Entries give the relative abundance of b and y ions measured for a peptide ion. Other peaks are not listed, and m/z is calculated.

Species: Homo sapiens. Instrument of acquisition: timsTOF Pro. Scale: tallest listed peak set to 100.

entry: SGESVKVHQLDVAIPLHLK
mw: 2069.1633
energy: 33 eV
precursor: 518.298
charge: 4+
mz	Relative intensity	Annotation
260.197	25	y2
361.135	100	b4
397.256	58	y3
476.746	40	b9++
510.340	42	y4
533.288	32	b10++
590.801	77	b11++
607.393	76	y5
640.336	52	b12++
687.367	67	b7
692.409	30	y12++
824.426	49	b8
952.485	21	b9
END

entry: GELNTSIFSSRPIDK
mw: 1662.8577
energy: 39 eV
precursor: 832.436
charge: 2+
mz	Relative intensity	Annotation
375.224	57	y3
472.277	100	y4
602.278	61	b6
715.410	62	y6
949.463	31	b9
949.510	34	y8
1062.594	35	y9
1364.717	14	y12
END

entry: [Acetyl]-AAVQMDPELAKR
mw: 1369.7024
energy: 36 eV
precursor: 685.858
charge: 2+
mz	Relative intensity	Annotation
284.160	100	b3
374.251	45	y3
412.219	45	b4
487.335	60	y4
543.260	55	b5
616.378	19	y5
713.430	73	y6
828.457	63	y7
959.498	100	y8
1087.556	20	y9
END

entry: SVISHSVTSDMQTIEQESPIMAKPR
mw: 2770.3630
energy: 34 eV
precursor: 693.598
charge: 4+
mz	Relative intensity	Annotation
272.172	38	y2
450.260	32	y8++
471.304	43	y4
507.249	24	b10++
514.781	36	y9++
524.283	30	b5
572.769	48	b11++
578.811	37	y10++
602.344	28	y5
636.798	49	b12++
643.332	35	y11++
687.322	29	b13++
699.874	100	y12++
710.383	24	b7
715.428	18	y6
750.398	60	y13++
811.431	17	b8
812.481	18	y7
879.948	31	y15++
899.513	21	y8
980.977	45	y17++
1013.490	26	b10
1028.556	25	y9
1031.501	25	y18++
1144.530	10	b11
1156.614	20	y10
1272.589	20	b12
1285.657	20	y11
1342.673	3	y24++
END

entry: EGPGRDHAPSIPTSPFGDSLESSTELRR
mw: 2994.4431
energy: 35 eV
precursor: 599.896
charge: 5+
mz	Relative intensity	Annotation
375.170	65	b7++
459.215	7	b9++
489.254	73	y8++
559.273	88	b11++
589.312	44	y10++
674.394	32	y5
675.336	100	y12++
748.871	90	y13++
749.333	37	b7
797.397	62	y14++
820.370	64	b8
848.458	64	y7
1004.454	85	b10
1117.538	53	b11
END

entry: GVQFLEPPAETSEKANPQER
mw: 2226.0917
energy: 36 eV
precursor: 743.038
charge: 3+
mz	Relative intensity	Annotation
304.162	36	y2
680.329	44	y12++
777.381	45	y14++
898.445	78	y16++
898.447	83	b17++
939.493	41	b9
962.476	100	b18++
971.490	36	y8
971.979	59	y17++
1036.008	36	y18++
1058.522	26	y9
1068.536	49	b10
1169.584	7	b11
1256.616	28	b12
END

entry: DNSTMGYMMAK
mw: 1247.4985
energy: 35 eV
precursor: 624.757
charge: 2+
mz	Relative intensity	Annotation
218.150	37	y2
230.077	32	b2
317.109	32	b3
349.190	43	y3
418.157	16	b4
480.231	57	y4
549.197	21	b5
606.219	18	b6
643.294	9	y5
700.316	46	y6
831.356	100	y7
932.404	53	y8
1019.436	30	y9
END

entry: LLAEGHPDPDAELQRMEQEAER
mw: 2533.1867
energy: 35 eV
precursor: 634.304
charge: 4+
mz	Relative intensity	Annotation
375.199	40	y3
645.317	24	y10++
709.838	5	y11++
745.357	40	y12++
851.397	97	y14++
957.437	100	y16++
1054.477	5	y18++
END

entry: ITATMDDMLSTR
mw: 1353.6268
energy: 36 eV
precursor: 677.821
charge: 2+
mz	Relative intensity	Annotation
276.167	95	y2
363.199	67	y3
387.224	44	b4
476.283	44	y4
607.323	73	y5
722.350	49	y6
837.377	60	y7
968.418	40	y8
1069.465	100	y9
1140.502	40	y10
1241.550	16	y11
END

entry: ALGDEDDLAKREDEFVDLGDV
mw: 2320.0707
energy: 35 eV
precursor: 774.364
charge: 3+
mz	Relative intensity	Annotation
290.135	18	y3
403.219	96	y4
592.799	41	b11++
714.834	88	b13++
716.273	67	b7
803.410	100	y14++
852.889	8	b15++
902.423	84	b16++
959.937	47	b17++
982.958	51	y17++
1016.479	42	b18++
1044.990	83	b19++
1068.982	47	y19++
1102.503	76	b20++
END

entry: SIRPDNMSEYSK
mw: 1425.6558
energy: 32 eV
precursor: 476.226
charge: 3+
mz	Relative intensity	Annotation
234.145	94	y2
357.224	72	b3
397.208	100	y3
569.304	99	b5
613.283	72	y5
683.347	85	b6
744.323	48	y6
END